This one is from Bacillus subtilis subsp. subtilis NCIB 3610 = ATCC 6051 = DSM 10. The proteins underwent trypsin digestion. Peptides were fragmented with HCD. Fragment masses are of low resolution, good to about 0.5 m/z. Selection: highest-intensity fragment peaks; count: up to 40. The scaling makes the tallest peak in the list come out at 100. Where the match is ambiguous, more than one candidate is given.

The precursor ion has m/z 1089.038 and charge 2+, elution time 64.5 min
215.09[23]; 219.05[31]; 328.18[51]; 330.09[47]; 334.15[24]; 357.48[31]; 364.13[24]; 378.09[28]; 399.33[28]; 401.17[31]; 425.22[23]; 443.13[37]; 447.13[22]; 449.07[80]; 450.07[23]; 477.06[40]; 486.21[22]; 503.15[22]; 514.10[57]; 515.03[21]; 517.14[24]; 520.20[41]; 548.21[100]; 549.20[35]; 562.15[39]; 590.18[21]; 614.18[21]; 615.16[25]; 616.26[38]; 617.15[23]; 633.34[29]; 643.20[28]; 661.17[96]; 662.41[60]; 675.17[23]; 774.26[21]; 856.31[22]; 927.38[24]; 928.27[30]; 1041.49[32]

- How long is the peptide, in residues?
  20 residues.

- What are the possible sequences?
  AFDDVLIPGAMQELEALGC[Carbamidomethyl]K - 0.99

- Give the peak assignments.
  y3 364.13
y4 477.06
y10++ 590.18
b2 219.05
b3 334.15
b4 449.07
b6 661.17
b7 774.26
b9 928.27
b6-H2O 643.20
a5 520.20
a6 633.34
y5 or b5 548.21
b4 isotope 450.07

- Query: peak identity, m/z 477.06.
  The m/z 477.06 peak is y4, meaning the last 4 residues (LGCK), charge 1+.

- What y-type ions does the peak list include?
  y3, y4 and y10.

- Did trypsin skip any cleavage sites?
  Zero.